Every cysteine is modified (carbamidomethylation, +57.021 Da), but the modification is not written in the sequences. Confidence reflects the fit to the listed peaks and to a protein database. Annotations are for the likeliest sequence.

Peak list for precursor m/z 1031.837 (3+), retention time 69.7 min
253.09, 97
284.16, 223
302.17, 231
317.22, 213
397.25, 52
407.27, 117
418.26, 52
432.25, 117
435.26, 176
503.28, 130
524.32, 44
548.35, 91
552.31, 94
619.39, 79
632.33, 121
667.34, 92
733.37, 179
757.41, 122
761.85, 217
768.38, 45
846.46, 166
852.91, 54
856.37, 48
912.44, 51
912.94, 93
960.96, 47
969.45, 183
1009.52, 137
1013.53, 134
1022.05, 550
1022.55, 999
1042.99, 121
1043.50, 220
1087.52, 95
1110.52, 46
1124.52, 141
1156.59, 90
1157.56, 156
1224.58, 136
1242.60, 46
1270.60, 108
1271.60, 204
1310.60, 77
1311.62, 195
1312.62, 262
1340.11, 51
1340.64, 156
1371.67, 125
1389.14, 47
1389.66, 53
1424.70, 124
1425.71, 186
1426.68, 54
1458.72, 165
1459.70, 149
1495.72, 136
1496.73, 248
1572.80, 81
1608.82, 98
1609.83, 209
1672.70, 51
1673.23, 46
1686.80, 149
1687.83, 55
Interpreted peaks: 317.22: y3; 432.25: y4; 503.28: y5; 632.33: y6; 733.37: y7; 846.46: y8; 1009.52: y9; 1156.59: y10; 1371.67: y12; 1458.72: y13; 1686.80: y15; 912.44: y16(2+); 1271.60: y23(2+); 1340.11: y24(2+); 302.17: b3; 552.31: b5; 667.34: b6; 768.38: b7; 1270.60: b12; 761.85: b14(2+); 969.45: b18(2+); 1042.99: b19(2+); 1124.52: b20(2+); 1389.14: b25(2+); 284.16: b3-H2O; 397.25: b4-H2O; 1389.66: b13-H2O; 852.91: b16-H2O(2+); 524.32: a5; 912.94: y16(2+) 13C; 1043.50: b19(2+) 13C
ID: SITLHDTATCGLHDLSSQFYLTEADIGK
ID confidence: firm, 99%
Modifications: only the fixed ones
Molecular formula: C134H209N35O47S
Theoretical neutral mass: 3092.4761 Da
Intensity explained: 43%
Bond coverage: 18 of 27
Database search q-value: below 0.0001
Protein match: E1 ubiquitin-activating enzyme (Uba1, Q8T0L3)
Taxon: Drosophila melanogaster
Order not shown by the fragments: S1-T3, A8-L12, S17-Q18, I26-K28

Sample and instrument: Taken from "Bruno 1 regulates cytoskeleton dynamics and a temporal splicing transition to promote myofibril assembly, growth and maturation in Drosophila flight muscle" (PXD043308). Derived from Drosophila melanogaster. Sample details: material: flight muscle. Enzyme: trypsin. The peptide ions were fragmented by HCD; the mass spectrometer was Q Exactive HF.